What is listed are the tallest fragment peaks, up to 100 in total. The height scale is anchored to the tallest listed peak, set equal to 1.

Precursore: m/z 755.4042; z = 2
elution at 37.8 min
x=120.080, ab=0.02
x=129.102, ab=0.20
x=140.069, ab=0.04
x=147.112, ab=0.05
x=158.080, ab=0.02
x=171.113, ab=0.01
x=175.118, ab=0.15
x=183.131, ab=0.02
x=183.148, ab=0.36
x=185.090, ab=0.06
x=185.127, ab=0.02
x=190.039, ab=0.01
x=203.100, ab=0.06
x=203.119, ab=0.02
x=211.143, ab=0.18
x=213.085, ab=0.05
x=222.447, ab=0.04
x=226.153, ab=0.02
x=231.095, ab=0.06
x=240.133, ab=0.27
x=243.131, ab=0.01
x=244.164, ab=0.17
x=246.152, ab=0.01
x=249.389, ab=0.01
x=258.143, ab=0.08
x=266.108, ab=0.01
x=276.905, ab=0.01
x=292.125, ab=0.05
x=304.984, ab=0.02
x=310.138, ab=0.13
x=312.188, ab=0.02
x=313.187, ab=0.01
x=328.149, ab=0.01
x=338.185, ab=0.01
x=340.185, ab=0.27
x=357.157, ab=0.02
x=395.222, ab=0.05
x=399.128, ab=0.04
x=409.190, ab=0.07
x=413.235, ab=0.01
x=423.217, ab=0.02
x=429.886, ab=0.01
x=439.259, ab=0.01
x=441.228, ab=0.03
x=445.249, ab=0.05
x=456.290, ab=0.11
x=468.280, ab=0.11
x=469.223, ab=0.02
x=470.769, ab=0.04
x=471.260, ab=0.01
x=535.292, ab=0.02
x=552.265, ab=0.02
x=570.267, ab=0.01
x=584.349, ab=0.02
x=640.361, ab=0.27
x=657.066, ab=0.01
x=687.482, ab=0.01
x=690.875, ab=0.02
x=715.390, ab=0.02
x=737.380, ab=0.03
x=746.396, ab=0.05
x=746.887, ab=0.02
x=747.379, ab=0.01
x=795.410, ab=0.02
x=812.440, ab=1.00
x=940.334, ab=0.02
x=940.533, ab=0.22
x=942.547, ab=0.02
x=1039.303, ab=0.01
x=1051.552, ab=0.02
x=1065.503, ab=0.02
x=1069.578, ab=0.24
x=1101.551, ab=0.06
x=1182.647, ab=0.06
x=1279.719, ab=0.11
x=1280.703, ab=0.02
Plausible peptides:
1) ETPIEKPMQPLAR [high]
Chemical formula: C66H112N18O20S; Theoretical neutral mass: 1508.8021 Da; Error: -5.5 ppm; Bond coverage: 11 of 12; Source protein: A-kinase anchor protein 13 (Akap13, E9Q394); Location: 1155-1167; Taxon: Mus musculus; Neutral mass: 1508.794 Da; Residues whose order the peaks leave open: P10-L11
Ions assigned: y7 = 812.440 | PI-CO internal = 183.148 | EK-H2O internal = 240.133 | y11++ = 640.361 | PIE internal = 340.185 | y9 = 1069.578 | y8 = 940.533 | PI internal = 211.143 | y1 = 175.118 | b3-H2O = 310.138 | y11 = 1279.719 | PIEK internal = 468.280 | y4 = 456.290 | EK internal = 258.143 | b2 = 231.095 | y10 = 1182.647 | a2 = 203.100 | p-H2O++ = 746.396 | b2-H2O = 213.085 | y8++ = 470.769 | b4 = 441.228 | b5-H2O = 552.265 | y12++ = 690.875 | b4-H2O = 423.217 | b7 = 795.410 | PMQ internal = 357.157 | y9++ = 535.292 | y9-H2O = 1051.552 | p-NH3++ = 746.887 | TPI internal = 312.188 | y6 = 715.390 | KP internal = 226.153 | y5 = 584.349 | LA internal = 185.127 | b3 = 328.149 | a4 = 413.235 | y4-NH3 = 439.259 | IE internal = 243.131 | b5 = 570.267 | y2 = 246.152

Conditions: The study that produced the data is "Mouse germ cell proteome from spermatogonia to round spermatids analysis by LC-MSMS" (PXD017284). Sample origin: Mus musculus. Conditions of this sample: material: male germ cells; fraction: fraction 2. Digestion protease: trypsin. Spectra from Q Exactive HF, fragmentation method HCD.